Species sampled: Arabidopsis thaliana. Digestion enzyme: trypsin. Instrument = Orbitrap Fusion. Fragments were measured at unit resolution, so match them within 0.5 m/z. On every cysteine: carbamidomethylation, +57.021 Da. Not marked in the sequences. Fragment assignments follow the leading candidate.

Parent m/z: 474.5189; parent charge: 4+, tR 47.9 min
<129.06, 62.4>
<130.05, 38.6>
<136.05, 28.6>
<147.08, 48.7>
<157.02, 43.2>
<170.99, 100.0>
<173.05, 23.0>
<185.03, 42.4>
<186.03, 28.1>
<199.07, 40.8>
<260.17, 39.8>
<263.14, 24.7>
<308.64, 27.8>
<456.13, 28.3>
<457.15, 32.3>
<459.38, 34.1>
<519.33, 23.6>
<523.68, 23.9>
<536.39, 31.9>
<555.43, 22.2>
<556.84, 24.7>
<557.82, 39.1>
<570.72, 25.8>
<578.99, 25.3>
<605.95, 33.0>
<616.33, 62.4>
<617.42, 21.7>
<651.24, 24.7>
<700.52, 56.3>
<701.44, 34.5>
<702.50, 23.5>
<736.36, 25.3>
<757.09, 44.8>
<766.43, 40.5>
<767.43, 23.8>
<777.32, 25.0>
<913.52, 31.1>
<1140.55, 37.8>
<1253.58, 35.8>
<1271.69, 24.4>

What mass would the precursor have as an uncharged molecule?
A neutral mass of 1894.046 Da follows from (m/z − 1.00728) × 4.

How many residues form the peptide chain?
A total of 16 residues.

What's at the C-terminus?
Lysine, i.e. K.

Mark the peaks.
129.06 y1-H2O, 136.05 imm Y, 147.08 y1, 199.07 b2, 260.17 y2, 457.15 y7++, 519.33 y4-NH3, 536.39 y4, 578.99 y9++, 651.24 y5, 700.52 y11++, 757.09 y12++, 766.43 y6, 767.43 y6 M+1, 913.52 y7, 1271.69 y10

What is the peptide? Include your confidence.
{"VVALIKDDKFDDYLIK": "confident"}

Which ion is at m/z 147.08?
The peak at m/z 147.08 belongs to y1, i.e. the last residue (K), charge 1+.

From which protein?
Signal recognition particle subunit SRP72 (At1g67680, Q9FXD4), residues 61 to 76; the same sequence is also encoded elsewhere (other genes: 8).